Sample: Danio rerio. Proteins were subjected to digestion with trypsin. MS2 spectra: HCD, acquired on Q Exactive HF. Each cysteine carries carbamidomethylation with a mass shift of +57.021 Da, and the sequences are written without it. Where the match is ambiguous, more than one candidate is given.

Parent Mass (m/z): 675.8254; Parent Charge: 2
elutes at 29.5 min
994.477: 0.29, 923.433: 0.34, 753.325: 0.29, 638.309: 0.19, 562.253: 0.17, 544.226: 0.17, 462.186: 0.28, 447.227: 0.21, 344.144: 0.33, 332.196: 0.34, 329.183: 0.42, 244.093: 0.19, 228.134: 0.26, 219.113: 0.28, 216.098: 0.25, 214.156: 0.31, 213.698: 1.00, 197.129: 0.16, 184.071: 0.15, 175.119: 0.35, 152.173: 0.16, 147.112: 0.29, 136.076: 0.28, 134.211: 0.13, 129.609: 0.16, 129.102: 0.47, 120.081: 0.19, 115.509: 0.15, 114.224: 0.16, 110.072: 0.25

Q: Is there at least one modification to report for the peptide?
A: No, none to report.

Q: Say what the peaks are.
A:
175.119: y1 +R
638.309: y4 +YYH
753.325: y5 +D
923.433: y7 +GL
994.477: y8 +A
562.253: y9^2+ +E
228.134: b2 +IN
329.183: a3
110.072: immonium H
136.076: immonium Y

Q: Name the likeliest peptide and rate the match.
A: INEAGLDYYHR [99%]

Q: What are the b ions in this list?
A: b2.

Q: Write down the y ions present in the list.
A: y1, y4, y5, y7, y8 and y9.

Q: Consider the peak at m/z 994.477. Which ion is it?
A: The m/z 994.477 peak is y8, meaning the last 8 residues (AGLDYYHR), charge 1+.